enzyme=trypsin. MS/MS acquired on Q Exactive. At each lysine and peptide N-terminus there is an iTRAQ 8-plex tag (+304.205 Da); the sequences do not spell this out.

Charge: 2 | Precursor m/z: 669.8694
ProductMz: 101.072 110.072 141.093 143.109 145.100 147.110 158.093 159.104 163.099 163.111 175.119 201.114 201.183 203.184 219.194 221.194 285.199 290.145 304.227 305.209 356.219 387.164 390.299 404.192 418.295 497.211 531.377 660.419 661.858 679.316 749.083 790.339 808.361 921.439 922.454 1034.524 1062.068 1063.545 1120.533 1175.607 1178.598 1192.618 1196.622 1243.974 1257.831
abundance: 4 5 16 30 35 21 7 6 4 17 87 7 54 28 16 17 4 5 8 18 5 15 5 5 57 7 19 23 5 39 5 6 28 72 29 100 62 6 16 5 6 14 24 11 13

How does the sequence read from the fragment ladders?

The neutral mass is 1337.724 Da for the 2+ precursor at m/z 669.8694.

y ladder from the C-terminus, baseline water + proton = 19.018:
y1 175.119: +156.101 = R
y2 290.145: +115.026 = D
y3 404.192: +114.047 = N
y5 679.316: +275.124 = a gap, perhaps F + Q
y6 808.361: +129.045 = E
y7 921.439: +113.078 = L/I
How far from the last y ion to MH+? 417.29 = L/I with the terminal +304.21

b ions in order from the N-terminus, measured from a proton (1.007):
b1 418.295: +417.288 = L/I with the terminal +304.21
b2 531.377: +113.082 = L/I
b3 660.419: +129.042 = E

These steps get as far as LLE[275.124 Da]NDR, leaving the gaps open. L is written for L/I.

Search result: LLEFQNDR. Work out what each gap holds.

FQ accounts for the 275.124 gap (calc. 275.127).
Total: 1337.725 Da calculated, 1337.724 Da from the precursor.

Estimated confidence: 0.99
Assignments:
* 175.119 = y1
* 921.439 = y7
* 418.295 = b1
* 679.316 = y5
* 808.361 = y6
* 660.419 = b3
* 531.377 = b2
* 387.164 = y3-NH3
* 158.093 = y1-NH3
* 790.339 = y6-H2O
* 404.192 = y3
* 290.145 = y2
* 390.299 = a1
* 101.072 = Q immonium